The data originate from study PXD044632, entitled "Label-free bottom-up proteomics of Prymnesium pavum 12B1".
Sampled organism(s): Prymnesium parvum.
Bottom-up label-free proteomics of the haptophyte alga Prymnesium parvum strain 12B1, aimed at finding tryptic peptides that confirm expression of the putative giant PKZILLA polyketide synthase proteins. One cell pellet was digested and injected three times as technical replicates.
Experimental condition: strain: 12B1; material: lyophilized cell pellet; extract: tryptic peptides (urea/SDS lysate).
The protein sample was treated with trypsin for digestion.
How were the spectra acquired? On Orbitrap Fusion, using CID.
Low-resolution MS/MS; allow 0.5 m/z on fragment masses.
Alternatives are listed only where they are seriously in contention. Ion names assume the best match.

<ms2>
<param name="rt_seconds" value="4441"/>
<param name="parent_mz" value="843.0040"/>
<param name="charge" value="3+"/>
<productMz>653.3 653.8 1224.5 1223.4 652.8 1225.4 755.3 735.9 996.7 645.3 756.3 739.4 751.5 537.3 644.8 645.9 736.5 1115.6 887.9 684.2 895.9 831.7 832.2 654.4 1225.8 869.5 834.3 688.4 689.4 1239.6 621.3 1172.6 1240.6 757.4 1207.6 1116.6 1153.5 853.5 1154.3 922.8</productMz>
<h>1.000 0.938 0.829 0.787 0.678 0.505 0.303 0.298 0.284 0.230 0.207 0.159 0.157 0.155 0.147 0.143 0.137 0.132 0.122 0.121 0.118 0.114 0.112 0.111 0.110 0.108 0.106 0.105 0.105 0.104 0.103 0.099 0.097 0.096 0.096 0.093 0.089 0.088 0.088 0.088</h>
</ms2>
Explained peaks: 537.3 y4; 684.2 y5; 755.3 y6; 1207.6 y10; 652.8 y11++; 688.4 y12++; 1223.4 b10
Best match: GQEMC[Carbamidomethyl]DHYMAPPNQLAM[Oxidation]AC[Carbamidomethyl]MR, probability 0.85
Mods: carbamidomethylation on C5, oxidation on M17 and carbamidomethylation on C19
Chemical formula: C101H159N31O33S6
Protein match: GS catalytic domain-containing protein (AB1Y20_014018, A0AB34II45)
Residues: 255-275
Neutral mass: 2525.990 Da
Residues whose order the peaks leave open: G1-M9, P12-L15, A18-R21